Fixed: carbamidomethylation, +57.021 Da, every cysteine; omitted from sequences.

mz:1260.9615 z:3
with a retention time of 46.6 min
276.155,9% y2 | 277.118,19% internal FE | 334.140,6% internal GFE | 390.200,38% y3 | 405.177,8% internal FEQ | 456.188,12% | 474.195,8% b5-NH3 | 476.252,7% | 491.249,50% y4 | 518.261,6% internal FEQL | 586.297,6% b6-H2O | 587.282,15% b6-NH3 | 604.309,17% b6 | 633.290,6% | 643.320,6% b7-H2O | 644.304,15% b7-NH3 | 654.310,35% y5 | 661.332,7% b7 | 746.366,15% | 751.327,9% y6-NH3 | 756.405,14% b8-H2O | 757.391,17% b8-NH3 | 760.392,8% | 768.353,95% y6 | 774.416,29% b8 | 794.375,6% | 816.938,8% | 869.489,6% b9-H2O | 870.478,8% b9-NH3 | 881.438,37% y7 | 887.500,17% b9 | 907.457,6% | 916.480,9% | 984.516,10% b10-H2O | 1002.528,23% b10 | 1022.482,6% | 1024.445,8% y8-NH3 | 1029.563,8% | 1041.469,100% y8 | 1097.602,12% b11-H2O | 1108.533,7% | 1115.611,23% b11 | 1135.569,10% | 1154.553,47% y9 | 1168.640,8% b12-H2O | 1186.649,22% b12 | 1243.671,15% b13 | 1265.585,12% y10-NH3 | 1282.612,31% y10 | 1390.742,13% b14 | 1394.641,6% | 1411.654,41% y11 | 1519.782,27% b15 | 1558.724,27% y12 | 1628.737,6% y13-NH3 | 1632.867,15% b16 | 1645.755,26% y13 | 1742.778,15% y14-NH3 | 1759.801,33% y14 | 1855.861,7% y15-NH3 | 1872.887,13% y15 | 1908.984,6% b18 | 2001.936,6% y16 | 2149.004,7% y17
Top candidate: QGASFIGILDIAGFEIFELNSFEQLCINYTNEK, probability 0.95
Modified residues: only the fixed ones; Precursor error: +6.2 ppm; From protein: Myosin-10 (MYH10, P35580); Location: 450-482; Taxon: Homo sapiens; Stretches of unproven order: Q1-I6, E32-K33

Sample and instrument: The sample was prepared from Homo sapiens. Recorded for this sample: strain: HEK293T; material: cells; treatment: MAGED2 R446C bait; genotype: MAGED2 R446C. The protease used was trypsin. Fragmentation by HCD.